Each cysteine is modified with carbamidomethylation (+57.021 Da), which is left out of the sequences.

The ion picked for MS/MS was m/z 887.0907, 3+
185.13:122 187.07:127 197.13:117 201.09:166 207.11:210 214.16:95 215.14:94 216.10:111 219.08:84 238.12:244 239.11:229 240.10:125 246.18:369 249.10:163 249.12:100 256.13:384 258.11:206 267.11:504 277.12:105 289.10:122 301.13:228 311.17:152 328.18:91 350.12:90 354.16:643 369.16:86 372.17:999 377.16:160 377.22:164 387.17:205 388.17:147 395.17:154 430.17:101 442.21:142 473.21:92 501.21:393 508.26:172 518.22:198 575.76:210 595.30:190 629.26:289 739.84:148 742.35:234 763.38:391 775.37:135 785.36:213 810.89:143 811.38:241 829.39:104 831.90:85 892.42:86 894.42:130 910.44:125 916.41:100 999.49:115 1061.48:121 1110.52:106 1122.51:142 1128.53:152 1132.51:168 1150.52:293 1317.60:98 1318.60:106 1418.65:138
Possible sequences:
1. AYHEQLSVAEITNAAFEPASMMVK plus a sodium ion in place of a proton (+21.982 Da), site not determined (very likely, 90%)
Fragment annotation:
| m/z | ion |
|---|---|
| 197.13 | internal IT-H2O |
| 207.11 | a2 |
| 215.14 | internal IT |
| 216.10 | internal TN |
| 219.08 | internal SM |
| 238.12 | internal PAS-H2O |
| 239.11 | internal HE-CO |
| 240.10 | internal EQ-H2O |
| 246.18 | y2 |
| 249.10 | internal HE-H2O |
| 249.12 | internal FE-CO |
| 256.13 | internal PAS |
| 258.11 | internal EQ |
| 267.11 | internal HE |
| 277.12 | internal FE |
| 301.13 | internal YH |
| 350.12 | internal SMM |
| 354.16 | b3-H2O |
| 372.17 | b3 |
| 377.16 | internal HEQ-H2O |
| 377.22 | y3 |
| 387.17 | internal PASM |
| 395.17 | internal HEQ |
| 430.17 | internal YHE |
| 473.21 | a4 |
| 501.21 | b4 |
| 508.26 | y4 |
| 575.76 | b10(2+) |
| 595.30 | y5 |
| 629.26 | b5 |
| 739.84 | b13(2+) |
| 742.35 | b6 |
| 763.38 | y7 |
| 775.37 | b14(2+) |
| 810.89 | b15(2+) |
| 811.38 | b7-H2O |
| 829.39 | b7 |
| 892.42 | y8 |
| 910.44 | b8-H2O |
| 999.49 | b9 |
| 1110.52 | y10 |
| 1122.51 | a10 |
| 1132.51 | b10-H2O |
| 1150.52 | b10 |

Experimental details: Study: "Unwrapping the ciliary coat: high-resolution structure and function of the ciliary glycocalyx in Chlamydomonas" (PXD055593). The analysed material came from Chlamydomonas reinhardtii. Sample details: strain: M32; genotype: wild type; material: isolated cilia. The digest was prepared with trypsin. Precursors were fragmented using HCD; instrument: Q Exactive HF.